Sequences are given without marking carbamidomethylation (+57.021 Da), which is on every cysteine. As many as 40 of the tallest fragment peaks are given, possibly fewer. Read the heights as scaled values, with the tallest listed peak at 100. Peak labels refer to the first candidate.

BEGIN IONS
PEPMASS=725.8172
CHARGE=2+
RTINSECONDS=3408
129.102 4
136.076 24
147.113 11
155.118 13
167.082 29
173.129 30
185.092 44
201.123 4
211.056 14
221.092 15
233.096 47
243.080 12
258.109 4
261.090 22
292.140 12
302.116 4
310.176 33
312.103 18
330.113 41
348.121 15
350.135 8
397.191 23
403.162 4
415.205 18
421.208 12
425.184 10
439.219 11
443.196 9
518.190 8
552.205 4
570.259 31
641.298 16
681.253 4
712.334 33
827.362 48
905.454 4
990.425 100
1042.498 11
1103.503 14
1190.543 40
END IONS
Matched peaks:
147.113: y1
310.176: y2
439.219: y3
570.259: y4
641.298: y5
712.334: y6
827.362: y7
990.425: y8
1103.503: y9
1190.543: y10
261.090: b2
348.121: b3
129.102: y1-H2O
421.208: y3-H2O
243.080: b2-H2O
330.113: b3-H2O
443.196: b4-H2O
233.096: a2
173.129: int(SI-CO)
201.123: int(SI)
258.109: int(DAA)
350.135: int(YDA)
403.162: int(AAME)
136.076: Imm-Y
Hits:
1. EMSIYDAAMEYK [confident]
Calculated mass: 1449.6156 Da; Matched intensity: 71%; Bond coverage: 10 of 11; From protein: Aconitate hydratase (acnA, Q57FS8); Residues: 751-762

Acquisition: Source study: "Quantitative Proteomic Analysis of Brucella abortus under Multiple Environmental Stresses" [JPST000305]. The material is from Brucella abortus. Experimental condition: strain: 104-M; material: cells. Cleavage enzyme: trypsin. Mass spectrometer used: Q Exactive.